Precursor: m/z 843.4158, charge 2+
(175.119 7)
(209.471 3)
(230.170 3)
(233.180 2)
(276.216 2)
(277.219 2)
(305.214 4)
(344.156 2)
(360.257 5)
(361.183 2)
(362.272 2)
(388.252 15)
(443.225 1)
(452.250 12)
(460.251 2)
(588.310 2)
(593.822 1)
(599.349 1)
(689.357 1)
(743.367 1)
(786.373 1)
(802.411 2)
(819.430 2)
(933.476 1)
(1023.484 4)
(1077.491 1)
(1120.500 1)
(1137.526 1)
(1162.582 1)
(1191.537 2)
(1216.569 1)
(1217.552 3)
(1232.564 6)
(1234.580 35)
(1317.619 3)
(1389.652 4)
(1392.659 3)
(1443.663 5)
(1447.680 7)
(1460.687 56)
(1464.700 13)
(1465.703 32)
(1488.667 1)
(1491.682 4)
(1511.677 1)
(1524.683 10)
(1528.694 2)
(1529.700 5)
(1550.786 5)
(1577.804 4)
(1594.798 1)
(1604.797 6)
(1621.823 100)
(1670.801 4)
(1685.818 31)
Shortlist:
1. (tmtpro)-M(ox)PNGYNTQVGER [0.99]
Modifications: a TMTpro tag on the N-terminus and oxidation on M1
Precursor error: +0.4 ppm
Share of listed intensity explained: 27%
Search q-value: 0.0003
From protein: Iron-sulfur clusters transporter ABCB7, mitochondrial (ABCB7, A0A9F5IDT6)
Position in protein: 513-524
Organism: Python bivittatus
Residues the ladder does not order: G4-N6, G10-E11
Assigned peaks:
(175.119 7) = y1
(209.471 3) = none
(230.170 3) = none
(233.180 2) = none
(276.216 2) = none
(277.219 2) = none
(305.214 4) = cleaved tag
(344.156 2) = y3-NH3
(360.257 5) = none
(361.183 2) = y3
(362.272 2) = none
(388.252 15) = none
(443.225 1) = y4-NH3
(452.250 12) = b1
(460.251 2) = y4
(588.310 2) = y5
(593.822 1) = none
(599.349 1) = b3-CH4SO
(689.357 1) = y6
(743.367 1) = none
(786.373 1) = y7-NH3
(802.411 2) = none
(819.430 2) = b5-CH4SO
(933.476 1) = b6-CH4SO
(1023.484 4) = y9
(1077.491 1) = none
(1120.500 1) = y10-NH3
(1137.526 1) = y10
(1162.582 1) = b8-CH4SO
(1191.537 2) = none
(1216.569 1) = y11-H2O
(1217.552 3) = y11-NH3
(1232.564 6) = none
(1234.580 35) = y11
(1317.619 3) = none
(1389.652 4) = none
(1392.659 3) = none
(1443.663 5) = none
(1447.680 7) = none
(1460.687 56) = none
(1464.700 13) = none
(1465.703 32) = none
(1488.667 1) = none
(1491.682 4) = none
(1511.677 1) = none
(1524.683 10) = none
(1528.694 2) = none
(1529.700 5) = none
(1550.786 5) = none
(1577.804 4) = none
(1594.798 1) = none
(1604.797 6) = none
(1621.823 100) = none
(1670.801 4) = none
(1685.818 31) = precursor

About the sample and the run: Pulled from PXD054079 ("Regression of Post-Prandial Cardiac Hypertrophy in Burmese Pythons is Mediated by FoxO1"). Biological source: Python bivittatus. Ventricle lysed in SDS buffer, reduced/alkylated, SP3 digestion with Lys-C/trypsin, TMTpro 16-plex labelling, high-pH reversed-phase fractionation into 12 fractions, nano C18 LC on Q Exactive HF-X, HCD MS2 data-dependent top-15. Experimental condition: material: heart ventricle tissue; mixed: pooled feeding timepoints (TMT multiplex). Digestion was done with trypsin. Source instrument: Q Exactive HF-X. The software merged each recognised isotope cluster into one peak at charge 1.